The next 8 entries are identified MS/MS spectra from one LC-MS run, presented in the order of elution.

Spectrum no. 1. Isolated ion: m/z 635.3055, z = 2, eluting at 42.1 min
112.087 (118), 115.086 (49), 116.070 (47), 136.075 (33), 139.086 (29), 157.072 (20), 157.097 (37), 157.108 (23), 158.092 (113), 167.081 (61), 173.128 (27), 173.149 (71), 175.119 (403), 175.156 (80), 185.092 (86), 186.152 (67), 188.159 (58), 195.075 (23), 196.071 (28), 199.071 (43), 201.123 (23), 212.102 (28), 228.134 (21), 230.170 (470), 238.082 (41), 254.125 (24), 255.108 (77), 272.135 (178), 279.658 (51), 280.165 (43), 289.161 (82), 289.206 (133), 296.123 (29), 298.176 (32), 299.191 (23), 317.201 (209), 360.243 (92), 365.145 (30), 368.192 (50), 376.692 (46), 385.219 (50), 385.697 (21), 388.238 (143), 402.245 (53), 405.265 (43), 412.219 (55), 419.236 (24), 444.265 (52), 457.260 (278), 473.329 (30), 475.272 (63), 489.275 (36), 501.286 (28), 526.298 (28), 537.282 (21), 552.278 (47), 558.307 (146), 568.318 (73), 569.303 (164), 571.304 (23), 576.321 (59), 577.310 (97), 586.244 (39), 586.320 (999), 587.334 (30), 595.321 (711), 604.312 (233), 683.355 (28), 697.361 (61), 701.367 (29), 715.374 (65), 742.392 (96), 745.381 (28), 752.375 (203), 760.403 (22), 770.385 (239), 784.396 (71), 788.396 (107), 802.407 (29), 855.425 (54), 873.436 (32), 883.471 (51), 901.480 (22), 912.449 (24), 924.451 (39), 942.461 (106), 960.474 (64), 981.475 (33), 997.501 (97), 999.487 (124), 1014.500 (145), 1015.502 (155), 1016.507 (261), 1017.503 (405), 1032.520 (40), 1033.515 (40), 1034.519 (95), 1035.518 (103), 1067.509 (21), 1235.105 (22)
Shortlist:
1. (tmt)-SAS(ph)EPSLNR (95%)
Mods: a TMT 6/10/11-plex tag on the N-terminus and phosphorylation on S3
Molecular formula: C46[13C]4H86N14[15N]O21P
Share of listed intensity explained: 35%
Order not fixed by the main ion series: E4-P5
Labelled peaks:
  175.12 y1
  289.16 y2
  402.25 y3
  489.28 y4
  715.37 y6
  317.20 b1
  388.24 b2
  157.11 y1-H2O
  158.09 y1-NH3
  272.14 y2-NH3
  385.22 y3-NH3
  568.32 y5-H2O
  569.30 y5-NH3
  697.36 y6-H2O
  784.40 y7-H3PO4
  855.43 y8-H3PO4
  457.26 b3-H3PO4
  683.36 b5-H3PO4
  770.39 b6-H3PO4
  883.47 b7-H3PO4
  289.21 a1
  360.24 a2
  280.17 internal PSL-H2O
  298.18 internal PSL
  412.22 internal PSLN
  112.09 R-NH3 immonium
  230.17 whole tag

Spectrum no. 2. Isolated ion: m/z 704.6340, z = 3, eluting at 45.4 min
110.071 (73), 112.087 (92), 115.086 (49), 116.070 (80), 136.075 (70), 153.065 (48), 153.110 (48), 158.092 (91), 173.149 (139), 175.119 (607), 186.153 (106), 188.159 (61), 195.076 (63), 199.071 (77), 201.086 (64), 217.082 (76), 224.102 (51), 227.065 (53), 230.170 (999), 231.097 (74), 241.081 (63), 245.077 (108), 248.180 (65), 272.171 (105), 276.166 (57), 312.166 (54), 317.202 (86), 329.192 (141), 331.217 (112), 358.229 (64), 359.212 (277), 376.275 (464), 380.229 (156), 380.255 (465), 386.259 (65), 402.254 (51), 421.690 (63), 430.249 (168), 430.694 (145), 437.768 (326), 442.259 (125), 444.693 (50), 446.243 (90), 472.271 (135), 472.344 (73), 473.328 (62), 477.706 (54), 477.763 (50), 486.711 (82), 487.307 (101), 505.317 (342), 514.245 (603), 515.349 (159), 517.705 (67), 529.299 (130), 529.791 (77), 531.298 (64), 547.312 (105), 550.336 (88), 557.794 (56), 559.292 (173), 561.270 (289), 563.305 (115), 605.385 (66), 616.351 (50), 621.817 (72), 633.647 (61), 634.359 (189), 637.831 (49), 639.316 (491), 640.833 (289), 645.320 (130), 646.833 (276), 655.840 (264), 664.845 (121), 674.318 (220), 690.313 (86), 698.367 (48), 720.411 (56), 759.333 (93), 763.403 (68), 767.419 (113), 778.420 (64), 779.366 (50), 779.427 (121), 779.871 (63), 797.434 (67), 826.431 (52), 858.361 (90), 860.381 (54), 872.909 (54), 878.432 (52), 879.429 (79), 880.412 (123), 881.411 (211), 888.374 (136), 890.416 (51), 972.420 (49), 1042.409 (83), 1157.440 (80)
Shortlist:
1. (tmt)-EAEDS(ph)DS(ph)DDNIK(tmt)R (99%)
Mods: a TMT 6/10/11-plex tag on the N-terminus, phosphorylation on S5, phosphorylation on S7 and a TMT 6/10/11-plex tag on K12
Molecular formula: C73[13C]8H134N20[15N]2O39P2
Share of listed intensity explained: 30%
Order not fixed by the main ion series: S5-D8, N10-K12
Labelled peaks:
  175.12 y1
  380.26 y4++
  437.77 y5++
  359.21 b1
  430.25 b2
  559.29 b3
  674.32 b4
  158.09 y1-NH3
  515.35 y2-NH3
  529.79 y7-H3PO4++
  858.36 b6-H3PO4
  331.22 a1
  402.25 a2
  531.30 a3
  112.09 R-NH3 immonium
  230.17 whole tag

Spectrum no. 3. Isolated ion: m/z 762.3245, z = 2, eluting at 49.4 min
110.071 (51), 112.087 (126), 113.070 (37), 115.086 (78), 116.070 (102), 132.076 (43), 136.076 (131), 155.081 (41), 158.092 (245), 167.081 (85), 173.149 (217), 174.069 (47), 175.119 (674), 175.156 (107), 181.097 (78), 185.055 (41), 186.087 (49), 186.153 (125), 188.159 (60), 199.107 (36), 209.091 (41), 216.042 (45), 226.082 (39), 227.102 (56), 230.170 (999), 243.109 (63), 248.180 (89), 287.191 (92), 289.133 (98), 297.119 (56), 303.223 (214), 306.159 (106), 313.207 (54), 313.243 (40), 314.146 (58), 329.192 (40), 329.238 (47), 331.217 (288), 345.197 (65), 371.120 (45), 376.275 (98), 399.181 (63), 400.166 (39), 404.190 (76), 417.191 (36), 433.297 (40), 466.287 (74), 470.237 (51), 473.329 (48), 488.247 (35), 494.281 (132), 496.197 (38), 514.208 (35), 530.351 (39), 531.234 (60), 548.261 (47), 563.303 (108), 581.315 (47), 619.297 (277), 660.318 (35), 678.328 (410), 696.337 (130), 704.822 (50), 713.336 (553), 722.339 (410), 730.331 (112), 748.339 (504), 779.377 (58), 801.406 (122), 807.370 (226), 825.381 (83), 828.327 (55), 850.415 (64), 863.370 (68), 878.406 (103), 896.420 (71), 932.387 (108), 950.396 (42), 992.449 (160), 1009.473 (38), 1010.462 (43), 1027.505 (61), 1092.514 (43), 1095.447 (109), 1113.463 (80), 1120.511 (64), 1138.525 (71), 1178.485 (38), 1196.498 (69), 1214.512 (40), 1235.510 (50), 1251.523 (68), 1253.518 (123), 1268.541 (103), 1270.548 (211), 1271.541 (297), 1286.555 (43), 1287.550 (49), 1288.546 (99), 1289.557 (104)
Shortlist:
1. (tmt)-TYS(ph)DEANQMR (98%)
Mods: a TMT 6/10/11-plex tag on the N-terminus and phosphorylation on S3
Molecular formula: C56[13C]4H96N16[15N]O25PS
Share of listed intensity explained: 54%
Order not fixed by the main ion series: N7-Q8
Labelled peaks:
  175.12 y1
  306.16 y2
  548.26 y4
  619.30 y5
  748.34 y6
  863.37 y7
  331.22 b1
  494.28 b2
  158.09 y1-NH3
  289.13 y2-NH3
  417.19 y3-NH3
  531.23 y4-NH3
  730.33 y6-H2O
  932.39 y8-H3PO4
  1095.45 y9-H3PO4
  563.30 b3-H3PO4
  678.33 b4-H3PO4
  807.37 b5-H3PO4
  878.41 b6-H3PO4
  992.45 b7-H3PO4
  1120.51 b8-H3PO4
  303.22 a1
  466.29 a2
  713.34 precursor-H3PO4++
  186.09 internal AN
  243.11 internal NQ
  314.15 internal ANQ
  112.09 R-NH3 immonium
  136.08 Y immonium
  230.17 whole tag

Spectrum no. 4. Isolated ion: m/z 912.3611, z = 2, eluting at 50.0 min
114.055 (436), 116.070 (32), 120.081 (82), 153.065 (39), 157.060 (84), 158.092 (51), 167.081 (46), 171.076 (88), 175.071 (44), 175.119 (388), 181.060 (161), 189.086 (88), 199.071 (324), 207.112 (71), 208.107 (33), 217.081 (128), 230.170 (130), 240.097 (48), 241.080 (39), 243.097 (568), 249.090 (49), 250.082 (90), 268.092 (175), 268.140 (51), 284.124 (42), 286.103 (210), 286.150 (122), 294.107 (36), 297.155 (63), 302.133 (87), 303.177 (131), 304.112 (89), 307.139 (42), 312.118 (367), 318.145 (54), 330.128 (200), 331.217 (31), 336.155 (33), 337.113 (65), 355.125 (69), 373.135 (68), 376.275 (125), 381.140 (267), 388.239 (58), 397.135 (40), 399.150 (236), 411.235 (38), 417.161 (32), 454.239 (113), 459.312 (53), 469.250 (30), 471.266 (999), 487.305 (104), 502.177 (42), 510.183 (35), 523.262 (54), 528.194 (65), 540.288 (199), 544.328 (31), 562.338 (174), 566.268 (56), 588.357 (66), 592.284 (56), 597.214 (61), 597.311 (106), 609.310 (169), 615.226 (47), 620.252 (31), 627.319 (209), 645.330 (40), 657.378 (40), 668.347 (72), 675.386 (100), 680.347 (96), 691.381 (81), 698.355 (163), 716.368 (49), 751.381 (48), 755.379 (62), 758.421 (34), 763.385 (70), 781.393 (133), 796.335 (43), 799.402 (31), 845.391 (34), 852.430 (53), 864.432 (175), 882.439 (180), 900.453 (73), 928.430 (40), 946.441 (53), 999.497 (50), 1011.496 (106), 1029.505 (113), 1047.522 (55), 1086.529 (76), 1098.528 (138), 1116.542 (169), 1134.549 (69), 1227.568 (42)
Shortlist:
1. (ac)-AESSESFTM(ox)ASS(ph)PAQR (98%)
Mods: acetylation on the N-terminus, oxidation on M9 and phosphorylation on S12
Molecular formula: C70H111N20O33PS
Share of listed intensity explained: 53%
Order not fixed by the main ion series: E5-M9, A10-S12, P13-A14
Labelled peaks:
  175.12 y1
  303.18 y2
  471.27 y4
  796.34 y7
  114.06 b1
  243.10 b2
  330.13 b3
  417.16 b4
  158.09 y1-NH3
  286.15 y2-NH3
  454.24 y4-NH3
  540.29 y5-H3PO4
  620.25 y5-H2O
  627.32 y6-H3PO4
  698.36 y7-H3PO4
  845.39 y8-H3PO4
  946.44 y9-H3PO4
  312.12 b3-H2O
  399.15 b4-H2O
  528.19 b5-H2O
  615.23 b6-H2O
  302.13 a3
  157.06 internal SS-H2O
  175.07 internal SS
  189.09 internal ES-CO
  199.07 internal ES-H2O
  217.08 internal ES
  249.09 internal TM(ox)
  286.10 internal ESS-H2O
  297.16 internal PAQ
  304.11 internal ESS
  318.15 internal SFT-H2O
  336.16 internal SFT
  120.08 F immonium

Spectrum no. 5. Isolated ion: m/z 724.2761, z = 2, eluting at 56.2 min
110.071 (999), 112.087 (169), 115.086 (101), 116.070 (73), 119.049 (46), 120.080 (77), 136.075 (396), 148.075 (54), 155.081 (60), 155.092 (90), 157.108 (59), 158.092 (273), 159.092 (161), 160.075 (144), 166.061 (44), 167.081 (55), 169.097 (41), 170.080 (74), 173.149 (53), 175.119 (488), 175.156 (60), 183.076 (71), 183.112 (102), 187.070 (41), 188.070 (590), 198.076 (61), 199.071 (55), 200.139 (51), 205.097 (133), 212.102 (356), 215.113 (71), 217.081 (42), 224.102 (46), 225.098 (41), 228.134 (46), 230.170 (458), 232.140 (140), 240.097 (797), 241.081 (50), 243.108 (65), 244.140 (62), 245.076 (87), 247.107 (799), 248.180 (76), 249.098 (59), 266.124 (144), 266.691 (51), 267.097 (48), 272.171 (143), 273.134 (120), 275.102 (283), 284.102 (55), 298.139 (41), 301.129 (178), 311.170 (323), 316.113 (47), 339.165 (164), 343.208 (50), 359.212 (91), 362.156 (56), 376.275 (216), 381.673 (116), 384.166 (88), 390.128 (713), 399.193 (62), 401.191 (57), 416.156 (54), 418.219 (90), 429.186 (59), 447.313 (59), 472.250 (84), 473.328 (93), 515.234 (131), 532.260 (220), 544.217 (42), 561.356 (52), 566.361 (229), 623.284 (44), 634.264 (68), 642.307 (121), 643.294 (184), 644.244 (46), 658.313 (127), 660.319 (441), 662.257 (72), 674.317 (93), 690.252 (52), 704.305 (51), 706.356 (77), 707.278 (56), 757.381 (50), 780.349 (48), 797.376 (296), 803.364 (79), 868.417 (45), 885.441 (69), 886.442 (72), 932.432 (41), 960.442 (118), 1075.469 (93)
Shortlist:
1. (ac)-S(ph)YDYHQNWGR (99%)
Mods: acetylation on the N-terminus and phosphorylation on S1
Molecular formula: C61H79N18O22P
Share of listed intensity explained: 40%
Order not fixed by the main ion series: S1-Y2
Labelled peaks:
  175.12 y1
  232.14 y2
  418.22 y3
  532.26 y4
  660.32 y5
  797.38 y6
  399.19 y6++
  960.44 y7
  1075.47 y8
  157.11 y1-H2O
  158.09 y1-NH3
  215.11 y2-NH3
  401.19 y3-NH3
  515.23 y4-NH3
  643.29 y5-NH3
  780.35 y6-NH3
  275.10 b2-H3PO4
  390.13 b3-H3PO4
  690.25 b5-H3PO4
  416.16 internal DYH
  429.19 internal YHQ
  544.22 internal DYHQ
  110.07 H immonium
  112.09 R-NH3 immonium
  136.08 Y immonium
  159.09 W immonium

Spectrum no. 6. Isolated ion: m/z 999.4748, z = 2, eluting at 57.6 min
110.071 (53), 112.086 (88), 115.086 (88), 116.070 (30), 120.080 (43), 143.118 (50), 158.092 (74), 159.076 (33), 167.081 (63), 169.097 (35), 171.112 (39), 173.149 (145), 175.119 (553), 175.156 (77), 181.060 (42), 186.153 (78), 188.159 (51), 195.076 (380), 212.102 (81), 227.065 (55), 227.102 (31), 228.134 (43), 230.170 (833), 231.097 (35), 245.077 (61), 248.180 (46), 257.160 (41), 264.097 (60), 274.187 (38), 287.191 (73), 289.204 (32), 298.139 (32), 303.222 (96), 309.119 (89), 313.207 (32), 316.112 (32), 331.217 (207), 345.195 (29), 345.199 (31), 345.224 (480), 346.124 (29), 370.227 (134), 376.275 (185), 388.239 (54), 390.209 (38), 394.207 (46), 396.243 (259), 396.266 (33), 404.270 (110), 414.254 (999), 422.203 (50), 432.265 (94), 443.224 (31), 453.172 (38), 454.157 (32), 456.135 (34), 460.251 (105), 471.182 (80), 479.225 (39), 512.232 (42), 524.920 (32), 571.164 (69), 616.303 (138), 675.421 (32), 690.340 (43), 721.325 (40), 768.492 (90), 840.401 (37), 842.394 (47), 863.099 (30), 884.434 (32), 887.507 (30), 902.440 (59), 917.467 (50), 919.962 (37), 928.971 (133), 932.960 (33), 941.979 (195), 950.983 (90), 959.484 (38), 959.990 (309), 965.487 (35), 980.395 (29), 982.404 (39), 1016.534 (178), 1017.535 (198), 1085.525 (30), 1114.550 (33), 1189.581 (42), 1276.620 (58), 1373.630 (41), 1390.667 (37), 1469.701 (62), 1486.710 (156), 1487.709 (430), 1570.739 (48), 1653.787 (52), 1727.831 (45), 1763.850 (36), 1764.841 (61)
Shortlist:
1. (tmt)-TT(ph)PNSGDVQVTEDAVR (98%)
Mods: a TMT 6/10/11-plex tag on the N-terminus and phosphorylation on T2
Molecular formula: C76[13C]4H134N22[15N]O34P
Share of listed intensity explained: 44%
Order not fixed by the main ion series: P3-D7, Q9-V10, T11-E12
Labelled peaks:
  175.12 y1
  274.19 y2
  345.22 y3
  460.25 y4
  690.34 y6
  917.47 y8
  1016.53 y9
  1486.71 y14
  331.22 b1
  512.23 b2
  982.40 b7
  158.09 y1-NH3
  257.16 y2-NH3
  443.22 y4-NH3
  414.25 b2-H3PO4
  884.43 b7-H3PO4
  303.22 a1
  316.11 internal EDA
  346.12 internal TED
  471.18 internal PNSGD
  112.09 R-NH3 immonium
  230.17 whole tag
  1017.54 y9 isotope

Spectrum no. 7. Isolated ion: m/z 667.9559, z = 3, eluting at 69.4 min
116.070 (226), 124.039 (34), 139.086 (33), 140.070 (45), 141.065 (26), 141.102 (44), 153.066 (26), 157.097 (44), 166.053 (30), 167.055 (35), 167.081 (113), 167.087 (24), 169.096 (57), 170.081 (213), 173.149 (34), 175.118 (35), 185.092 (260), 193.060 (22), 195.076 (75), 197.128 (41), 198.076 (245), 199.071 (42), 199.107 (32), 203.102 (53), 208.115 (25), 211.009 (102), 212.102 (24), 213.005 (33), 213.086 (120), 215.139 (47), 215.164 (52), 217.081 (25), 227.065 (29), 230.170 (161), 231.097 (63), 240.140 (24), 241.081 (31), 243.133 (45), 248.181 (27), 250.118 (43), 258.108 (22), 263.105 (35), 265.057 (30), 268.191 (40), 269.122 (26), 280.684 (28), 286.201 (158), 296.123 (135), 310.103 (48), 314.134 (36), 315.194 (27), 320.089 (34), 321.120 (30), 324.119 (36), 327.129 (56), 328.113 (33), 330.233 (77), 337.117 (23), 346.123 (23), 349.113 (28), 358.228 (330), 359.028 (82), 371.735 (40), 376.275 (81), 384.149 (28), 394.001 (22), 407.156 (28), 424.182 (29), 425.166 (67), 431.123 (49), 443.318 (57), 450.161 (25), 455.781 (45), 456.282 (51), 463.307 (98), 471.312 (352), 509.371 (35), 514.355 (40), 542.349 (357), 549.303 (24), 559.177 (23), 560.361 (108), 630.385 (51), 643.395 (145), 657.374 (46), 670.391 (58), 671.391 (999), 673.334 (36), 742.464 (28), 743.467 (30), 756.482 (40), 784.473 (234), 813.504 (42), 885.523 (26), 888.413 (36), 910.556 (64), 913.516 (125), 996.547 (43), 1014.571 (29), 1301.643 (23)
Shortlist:
1. (tmt)-QLAELETEDGM(ox)QES(ph)P (95%)
Mods: a TMT 6/10/11-plex tag on the N-terminus, oxidation on M11 and phosphorylation on S14
Molecular formula: C76[13C]4H130N18[15N]O36PS
Share of listed intensity explained: 53%
Order not fixed by the main ion series: E8-S14
Labelled peaks:
  116.07 y1
  358.23 b1
  471.31 b2
  542.35 b3
  671.39 b4
  784.47 b5
  913.52 b6
  1014.57 b7
  185.09 y2-H3PO4
  265.06 y2-H2O
  314.13 y3-H3PO4
  996.55 b7-H2O
  330.23 a1
  443.32 a2
  514.36 a3
  643.40 a4
  756.48 a5
  885.52 a6
  203.10 internal ET-CO
  213.09 internal ET-H2O
  215.14 internal EL-CO
  231.10 internal ET
  243.13 internal EL
  258.11 internal QE
  320.09 internal DGM(ox)
  328.11 internal TED-H2O
  346.12 internal TED
  230.17 whole tag

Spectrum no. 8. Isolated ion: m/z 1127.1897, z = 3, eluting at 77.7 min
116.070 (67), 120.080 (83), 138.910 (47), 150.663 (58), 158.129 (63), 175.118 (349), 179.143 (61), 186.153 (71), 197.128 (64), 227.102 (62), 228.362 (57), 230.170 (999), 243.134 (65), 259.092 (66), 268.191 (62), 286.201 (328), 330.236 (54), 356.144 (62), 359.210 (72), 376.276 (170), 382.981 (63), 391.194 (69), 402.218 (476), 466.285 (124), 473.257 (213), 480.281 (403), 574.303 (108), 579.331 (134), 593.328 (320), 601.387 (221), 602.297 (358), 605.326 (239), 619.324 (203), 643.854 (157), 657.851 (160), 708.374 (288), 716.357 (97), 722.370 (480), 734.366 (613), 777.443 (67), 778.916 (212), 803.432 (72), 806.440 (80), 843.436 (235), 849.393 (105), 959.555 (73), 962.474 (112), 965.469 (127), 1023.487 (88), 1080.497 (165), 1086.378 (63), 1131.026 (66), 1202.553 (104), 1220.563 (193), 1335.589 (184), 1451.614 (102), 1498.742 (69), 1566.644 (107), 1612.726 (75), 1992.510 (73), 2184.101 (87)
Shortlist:
1. (tmt)-GDAEK(tmt)PEEELEEDDDEELDETLSER (99%)
Mods: a TMT 6/10/11-plex tag on the N-terminus and a TMT 6/10/11-plex tag on K5
Molecular formula: C133[13C]8H221N31[15N]2O62
Share of listed intensity explained: 66%
Order not fixed by the main ion series: G1-D2, P6-E7, E12-D13, T21-L22, S23-E24
Labelled peaks:
  175.12 y1
  391.19 y3
  605.33 y5
  734.37 y6
  849.39 y7
  962.47 y8
  1220.56 y10
  1335.59 y11
  402.22 b2
  473.26 b3
  602.30 b4
  959.56 b5
  480.28 b5++
  593.33 b7++
  657.85 b8++
  722.37 b9++
  778.92 b10++
  843.44 b11++
  965.47 b13++
  1080.50 b15++
  716.36 y6-H2O
  1202.55 y10-H2O
  574.30 a4
  227.10 internal PE
  243.13 internal EL
  259.09 internal EE
  356.14 internal PEE
  230.17 whole tag

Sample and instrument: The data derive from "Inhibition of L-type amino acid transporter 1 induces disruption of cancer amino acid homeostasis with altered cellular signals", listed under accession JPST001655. Organism: Homo sapiens. Recorded for this sample: material: biliary tract cancer cells; strain: KKU-100; time: 15 min; extract: Fe(III)-IMAC phosphopeptide enrichment. Proteolysis: trypsin. The instrument used was Q Exactive.